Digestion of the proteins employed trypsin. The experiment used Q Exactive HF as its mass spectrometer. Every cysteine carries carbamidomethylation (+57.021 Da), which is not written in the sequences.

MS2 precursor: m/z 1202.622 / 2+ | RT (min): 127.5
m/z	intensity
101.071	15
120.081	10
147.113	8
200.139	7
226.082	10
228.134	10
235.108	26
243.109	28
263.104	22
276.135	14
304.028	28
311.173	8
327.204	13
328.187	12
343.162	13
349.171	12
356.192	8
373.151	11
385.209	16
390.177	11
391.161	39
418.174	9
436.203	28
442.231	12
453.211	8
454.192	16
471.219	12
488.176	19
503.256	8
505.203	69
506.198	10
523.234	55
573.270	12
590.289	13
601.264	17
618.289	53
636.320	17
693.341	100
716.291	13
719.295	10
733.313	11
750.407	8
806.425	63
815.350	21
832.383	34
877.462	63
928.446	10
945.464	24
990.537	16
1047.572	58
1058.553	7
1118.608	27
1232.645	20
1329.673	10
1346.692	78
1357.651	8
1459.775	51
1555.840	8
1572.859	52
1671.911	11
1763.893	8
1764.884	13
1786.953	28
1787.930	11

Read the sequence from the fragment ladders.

Precursor neutral mass is 2403.229 Da (m/z 1202.622, charge state 2+).

y ladder from the C-terminus, baseline water + proton = 19.018:
y1 147.113: +128.095 = K
y3 349.171: +202.058 = a gap that may be A + M, or D + S (this step gives no order)
y4 436.203: +87.032 = S
y5 523.234: +87.031 = S
y6 636.320: +113.086 = L/I
y7 693.341: +57.021 = G
y8 806.425: +113.084 = L/I
y9 877.462: +71.037 = A
y10 990.537: +113.075 = L/I
y11 1047.572: +57.035 = G
y12 1118.608: +71.036 = A
y13 1232.645: +114.037 = N
y14 1346.692: +114.047 = N
y15 1459.775: +113.083 = L/I
y16 1572.859: +113.084 = L/I
y17 1671.911: +99.052 = V
y18 1786.953: +115.042 = D
What remains between the final y ion and the whole peptide (MH+)? 617.28 = residues not identified by this step

The b ions, taken from the N-terminus, build up from a proton (1.007):
b2 263.104: +262.097 = a gap that may be D + F, or M + M (this step gives no order)
b3 391.161: +128.057 = Q
b4 505.203: +114.042 = N
b5 618.289: +113.086 = L/I
b6 733.313: +115.024 = D
b7 832.383: +99.070 = V
b8 945.464: +113.081 = L/I
b9 1058.553: +113.089 = L/I

From these steps alone: [gap 262.097]QNLDVLLNNAGLALGLSS[gap 202.058]K. L is written for L/I.

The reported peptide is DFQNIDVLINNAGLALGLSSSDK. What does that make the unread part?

- DF: calculated 262.095, observed 262.097
- SD: calculated 202.059, observed 202.058
Calculated mass 2403.228 Da; observed 2403.229 Da.

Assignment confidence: very strong, 99%
Marked peaks:
y7: 693.341
y14: 1346.692
b4: 505.203
y8: 806.425
y9: 877.462
y11: 1047.572
y5: 523.234
b5: 618.289
y16: 1572.859
y15: 1459.775
b3: 391.161
b7: 832.383
y18: 1786.953
y4: 436.203
int. QN: 243.109
y12: 1118.608
a2: 235.108
b8: 945.464
b2: 263.104
b7-NH3: 815.350
y13: 1232.645
b4-NH3: 488.176
b5-NH3: 601.264
y6: 636.320
y10: 990.537
imm. Q: 101.071
int. FQ: 276.135
b6-NH3: 716.291
int. NID: 343.162
a5: 590.289
int. QNID: 471.219
int. IDV: 328.187
int. NIDV: 442.231
y3: 349.171
b3-H2O: 373.151
b6: 733.313
y17: 1671.911
int. FQN: 390.177
imm. F: 120.081
y14-NH3: 1329.673
b8-NH3: 928.446
int. NI: 228.134
y1: 147.113
int. QNI: 356.192
y16-NH3: 1555.840
b9: 1058.553
int. NI-CO: 200.139